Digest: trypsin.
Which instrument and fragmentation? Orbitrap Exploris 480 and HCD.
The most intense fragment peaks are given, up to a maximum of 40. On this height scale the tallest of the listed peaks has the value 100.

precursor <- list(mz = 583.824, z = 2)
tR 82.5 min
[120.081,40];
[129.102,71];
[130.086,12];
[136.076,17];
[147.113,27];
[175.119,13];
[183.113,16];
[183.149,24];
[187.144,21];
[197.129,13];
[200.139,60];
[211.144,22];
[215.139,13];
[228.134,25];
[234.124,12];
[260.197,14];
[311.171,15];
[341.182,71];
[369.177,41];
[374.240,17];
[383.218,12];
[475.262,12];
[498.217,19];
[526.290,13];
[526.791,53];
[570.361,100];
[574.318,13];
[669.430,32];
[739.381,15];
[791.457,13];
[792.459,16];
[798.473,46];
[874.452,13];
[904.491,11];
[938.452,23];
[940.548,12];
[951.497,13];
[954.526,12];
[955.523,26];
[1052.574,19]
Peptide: [Gln->pyro-Glu]-QTGVEVPVNLK
Assignment confidence: secure, 99%
Alternative assignments: none
Theoretical neutral mass: 1165.6343 Da
Intensity explained: 46%
Bond coverage: 6 of 10
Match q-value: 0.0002
Stretches of unproven order: Q1-V4, P7-V8
Labelled peaks: [(129.10, "y1-H2O"), (130.09, "y1-NH3"), (147.11, "y1"), (260.20, "y2"), (311.17, "internal PVN"), (341.18, "a4"), (369.18, "b4"), (374.24, "y3"), (498.22, "b5"), (570.36, "y5"), (669.43, "y6"), (798.47, "y7")]